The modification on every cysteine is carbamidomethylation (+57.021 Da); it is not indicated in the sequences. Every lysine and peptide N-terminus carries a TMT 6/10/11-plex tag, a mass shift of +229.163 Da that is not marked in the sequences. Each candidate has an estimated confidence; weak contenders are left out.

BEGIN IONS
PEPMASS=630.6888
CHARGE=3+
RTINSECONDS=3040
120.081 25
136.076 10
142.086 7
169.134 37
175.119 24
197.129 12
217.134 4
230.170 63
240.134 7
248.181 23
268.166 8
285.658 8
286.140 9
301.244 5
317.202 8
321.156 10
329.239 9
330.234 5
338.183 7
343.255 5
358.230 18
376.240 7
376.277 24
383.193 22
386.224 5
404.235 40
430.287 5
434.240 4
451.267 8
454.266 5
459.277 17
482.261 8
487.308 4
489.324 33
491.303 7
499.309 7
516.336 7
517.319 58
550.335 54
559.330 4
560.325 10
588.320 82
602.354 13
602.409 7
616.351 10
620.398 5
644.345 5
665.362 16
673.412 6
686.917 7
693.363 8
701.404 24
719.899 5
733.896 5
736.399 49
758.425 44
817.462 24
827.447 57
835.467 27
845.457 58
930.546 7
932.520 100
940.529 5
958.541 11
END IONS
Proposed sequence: QTELGSLPVADVLYR
How sure: secure
Modifications: only the fixed ones
Intensity explained: 69%
Bonds covered: 14 of 14
Residues whose order the peaks leave open: none
Ion assignments: 932.520 y(8), 588.320 b(3), 230.170 tag ion, 845.457 b(6), 827.447 b(6)-H2O, 550.335 y(4), 736.399 y(6), 758.425 b(5), 169.134 int. PV-CO, 835.467 y(7), 701.404 b(4), 175.119 y(1), 817.462 y(7)-H2O, 383.193 int. PVAD, 358.230 b(1), 459.277 b(2), 665.362 y(5), 197.129 int. PV, 958.541 b(7), 560.325 a(3), 321.156 y(2)-NH3, 136.076 immonium Y, 286.140 int. VAD, 451.267 y(3), 268.166 int. PVA, 482.261 int. PVADV, 930.546 a(7), 338.183 y(2), 673.412 a(4), 330.234 a(1), 940.529 b(7)-H2O, 434.240 y(3)-NH3

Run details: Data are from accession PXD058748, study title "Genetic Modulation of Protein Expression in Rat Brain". Sample: Rattus norvegicus. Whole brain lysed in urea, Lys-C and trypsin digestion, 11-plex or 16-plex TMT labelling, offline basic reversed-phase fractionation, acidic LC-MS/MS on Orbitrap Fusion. Protease: trypsin. Note that the data were acquired on Orbitrap Fusion with HCD fragmentation.